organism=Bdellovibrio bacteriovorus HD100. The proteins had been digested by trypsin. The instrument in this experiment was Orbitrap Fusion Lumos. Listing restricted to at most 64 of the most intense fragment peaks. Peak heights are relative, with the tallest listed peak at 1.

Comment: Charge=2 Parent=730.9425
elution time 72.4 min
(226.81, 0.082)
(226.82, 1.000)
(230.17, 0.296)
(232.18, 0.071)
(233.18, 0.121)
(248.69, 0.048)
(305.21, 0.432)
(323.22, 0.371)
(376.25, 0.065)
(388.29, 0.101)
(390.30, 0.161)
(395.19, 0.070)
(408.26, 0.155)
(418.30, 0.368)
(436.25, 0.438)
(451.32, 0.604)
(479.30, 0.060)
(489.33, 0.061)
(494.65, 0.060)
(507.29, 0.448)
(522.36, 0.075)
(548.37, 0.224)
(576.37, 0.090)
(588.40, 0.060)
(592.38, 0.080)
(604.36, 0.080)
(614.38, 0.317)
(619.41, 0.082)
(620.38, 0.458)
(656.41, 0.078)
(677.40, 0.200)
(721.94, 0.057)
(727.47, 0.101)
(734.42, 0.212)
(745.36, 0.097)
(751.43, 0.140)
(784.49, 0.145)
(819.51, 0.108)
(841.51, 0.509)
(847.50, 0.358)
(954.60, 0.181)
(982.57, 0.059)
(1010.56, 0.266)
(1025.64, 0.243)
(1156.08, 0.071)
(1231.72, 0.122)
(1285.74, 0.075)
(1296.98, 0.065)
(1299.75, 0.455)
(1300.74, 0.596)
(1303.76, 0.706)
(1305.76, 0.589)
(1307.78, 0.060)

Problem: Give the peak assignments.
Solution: 451.32: y1 +K[TMTpro], 614.38: y2 +Y, 727.47: y3 +L, 784.49: y4 +G, 841.51: y5 +G, 954.60: y6 +L, 1025.64: y7 +A, 436.25: b1 +[TMTpro]-M, 507.29: b2 +A, 620.38: b3 +L, 677.40: b4 +G, 734.42: b5 +G, 847.50: b6 +L, 1010.56: b7 +Y, 408.26: a1, 479.30: a2, 592.38: a3, 819.51: a6, 982.57: a7, 721.94: parent-H2O^2+, 305.21: whole tag

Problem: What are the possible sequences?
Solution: [TMTpro]-MALGGLYK[TMTpro]
ID confidence: 99%

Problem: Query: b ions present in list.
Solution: b1, b2, b3, b4, b5, b6 and b7.

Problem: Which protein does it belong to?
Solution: Nucleic acid binding protein (Bd1395, Q6MN66), residues 254 to 261.